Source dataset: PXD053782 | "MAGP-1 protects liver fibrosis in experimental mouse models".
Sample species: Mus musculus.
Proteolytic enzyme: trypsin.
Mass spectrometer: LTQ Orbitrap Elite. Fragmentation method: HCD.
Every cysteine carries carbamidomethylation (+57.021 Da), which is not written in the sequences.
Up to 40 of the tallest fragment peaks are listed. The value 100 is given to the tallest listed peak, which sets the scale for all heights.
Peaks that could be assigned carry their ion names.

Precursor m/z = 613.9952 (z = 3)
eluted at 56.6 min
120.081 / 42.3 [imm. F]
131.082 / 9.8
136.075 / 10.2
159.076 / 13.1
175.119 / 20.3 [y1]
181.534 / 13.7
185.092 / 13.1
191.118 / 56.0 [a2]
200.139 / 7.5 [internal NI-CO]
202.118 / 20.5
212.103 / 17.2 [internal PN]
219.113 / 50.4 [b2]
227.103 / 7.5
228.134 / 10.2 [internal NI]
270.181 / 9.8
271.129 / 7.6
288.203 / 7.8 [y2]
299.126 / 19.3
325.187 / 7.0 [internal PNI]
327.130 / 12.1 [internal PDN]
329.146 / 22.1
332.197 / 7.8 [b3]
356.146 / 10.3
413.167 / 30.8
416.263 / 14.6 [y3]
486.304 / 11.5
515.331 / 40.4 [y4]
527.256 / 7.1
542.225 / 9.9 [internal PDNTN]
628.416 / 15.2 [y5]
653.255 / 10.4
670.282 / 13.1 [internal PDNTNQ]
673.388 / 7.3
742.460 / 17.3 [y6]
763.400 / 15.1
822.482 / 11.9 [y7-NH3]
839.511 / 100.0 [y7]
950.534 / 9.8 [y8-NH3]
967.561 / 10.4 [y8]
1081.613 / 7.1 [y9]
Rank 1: AFLPDNTNQPNIVQLR - confident, 99%
Molecular formula: C81H130N24O25
Monoisotopic mass: 1838.9639 Da
Bond coverage: 11 of 15
From protein: Protein transport protein Sec31A (Sec31a, Q3UPL0)
Specificity: one end was not made by the enzyme